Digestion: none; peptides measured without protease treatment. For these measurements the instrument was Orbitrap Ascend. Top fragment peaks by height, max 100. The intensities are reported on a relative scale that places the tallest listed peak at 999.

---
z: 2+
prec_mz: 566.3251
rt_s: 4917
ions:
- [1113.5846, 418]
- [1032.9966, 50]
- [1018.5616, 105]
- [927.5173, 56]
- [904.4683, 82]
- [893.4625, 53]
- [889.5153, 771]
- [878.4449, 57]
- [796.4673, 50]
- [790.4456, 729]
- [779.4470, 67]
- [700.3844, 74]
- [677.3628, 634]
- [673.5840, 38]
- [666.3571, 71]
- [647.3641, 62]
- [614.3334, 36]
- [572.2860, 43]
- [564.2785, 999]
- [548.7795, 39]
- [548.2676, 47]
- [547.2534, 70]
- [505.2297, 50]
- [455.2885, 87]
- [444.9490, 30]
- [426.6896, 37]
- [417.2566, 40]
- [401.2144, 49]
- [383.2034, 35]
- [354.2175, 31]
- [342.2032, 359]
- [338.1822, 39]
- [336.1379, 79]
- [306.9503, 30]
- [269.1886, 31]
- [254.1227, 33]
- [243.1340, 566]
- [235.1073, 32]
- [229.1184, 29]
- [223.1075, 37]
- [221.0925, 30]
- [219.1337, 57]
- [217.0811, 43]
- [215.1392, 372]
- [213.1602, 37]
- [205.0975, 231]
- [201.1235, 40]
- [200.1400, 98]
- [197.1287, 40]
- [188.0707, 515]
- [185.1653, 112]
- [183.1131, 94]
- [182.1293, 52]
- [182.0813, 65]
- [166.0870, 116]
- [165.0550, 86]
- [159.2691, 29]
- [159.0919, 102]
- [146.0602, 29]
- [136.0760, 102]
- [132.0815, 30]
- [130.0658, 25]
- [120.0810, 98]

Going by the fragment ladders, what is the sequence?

Precursor m/z 566.3251, charge 2+, neutral mass 1130.636 Da.

Series: y; read from: C-terminus; start: water plus a proton (19.018):
y1 182.0813: +163.0635 = Y
y2 338.1822: +156.1009 = R
y4 564.2785: +226.0963 = a gap that may be E + P (this step gives no order)
y5 677.3628: +113.0843 = L/I
y6 790.4456: +113.0828 = L/I
y7 889.5153: +99.0697 = V
y8 1018.5616: +129.0463 = E
How far from the last y ion to MH+? 113.08 = L/I

b series from the N-terminal end, starting value H+ (1.007):
b2 243.1340: +242.1267 = a gap that may be E + L/I, or K + N (this step gives no order)
b3 342.2032: +99.0692 = V
b4 455.2885: +113.0853 = L/I

Result: LEVLL<gap 226.0963>RY, incomplete where a mass is shown. L = Leu or Ile.

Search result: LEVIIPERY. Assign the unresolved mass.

PE accounts for the 226.0963 gap (calc. 226.095).
The whole peptide comes to 1130.634 Da, against 1130.636 measured.

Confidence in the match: confident, 99%
Fragment annotation: 182.0813: y1 | 338.1822: y2 | 564.2785: y4 | 677.3628: y5 | 790.4456: y6 | 889.5153: y7 | 1018.5616: y8 | 243.1340: b2 | 342.2032: b3 | 455.2885: b4 | 547.2534: y4-NH3 | 215.1392: a2 | 185.1653: VI-CO internal | 201.1235: EV-CO internal | 213.1602: VI internal | 229.1184: EV internal | 383.2034: PER internal | 136.0760: imm. Y